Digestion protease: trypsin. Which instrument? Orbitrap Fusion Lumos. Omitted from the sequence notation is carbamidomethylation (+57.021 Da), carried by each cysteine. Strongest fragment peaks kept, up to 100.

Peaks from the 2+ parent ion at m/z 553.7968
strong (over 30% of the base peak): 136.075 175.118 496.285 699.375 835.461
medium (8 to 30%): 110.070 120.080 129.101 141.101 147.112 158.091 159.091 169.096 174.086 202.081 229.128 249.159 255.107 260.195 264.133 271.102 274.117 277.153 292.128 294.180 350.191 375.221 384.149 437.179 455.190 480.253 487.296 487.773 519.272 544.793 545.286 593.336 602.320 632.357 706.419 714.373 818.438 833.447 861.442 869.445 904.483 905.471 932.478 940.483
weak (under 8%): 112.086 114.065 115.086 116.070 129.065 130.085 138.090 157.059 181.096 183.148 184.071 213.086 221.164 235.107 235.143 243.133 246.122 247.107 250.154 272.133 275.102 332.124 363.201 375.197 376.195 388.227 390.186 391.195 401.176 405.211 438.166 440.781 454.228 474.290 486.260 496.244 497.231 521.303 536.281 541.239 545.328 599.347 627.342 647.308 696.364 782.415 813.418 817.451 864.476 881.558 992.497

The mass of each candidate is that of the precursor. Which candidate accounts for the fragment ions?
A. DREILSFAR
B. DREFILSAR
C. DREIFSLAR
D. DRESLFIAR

A - DREILSFAR. A count of matched b and y ions gives 12 for A, 8 for B, 9 for C and 8 for D.

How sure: 99%
Peak labels:
mz,ion
112.086,imm(R-NH3)
120.080,imm(F)
158.091,y1-NH3
175.118,y1
229.128,y2-NH3
235.107,internal SF
243.133,internal EI
255.107,b2-NH3
272.133,b2
376.195,y3-NH3
384.149,b3-NH3
401.176,b3
480.253,y4
487.773,y8-NH3 2+
496.244,b4-H2O
496.285,y8 2+
497.231,b4-NH3
544.793,parent-H2O 2+
545.286,parent-NH3 2+
593.336,y5
599.347,a5
627.342,b5
696.364,b6-H2O
706.419,y6
714.373,b6
817.451,y7-H2O
818.438,y7-NH3
833.447,a7
835.461,y7
861.442,b7
904.483,a8
932.478,b8
Further peaks fit a co-eluting peptide: NSSWSAVDLK, charge 2, m/z 553.77; its peaks: y1 147.112, b2 202.081, y2 260.195, y3 375.221, y4 474.290, y5 545.328, y6 632.357, y8 905.471, y9 992.497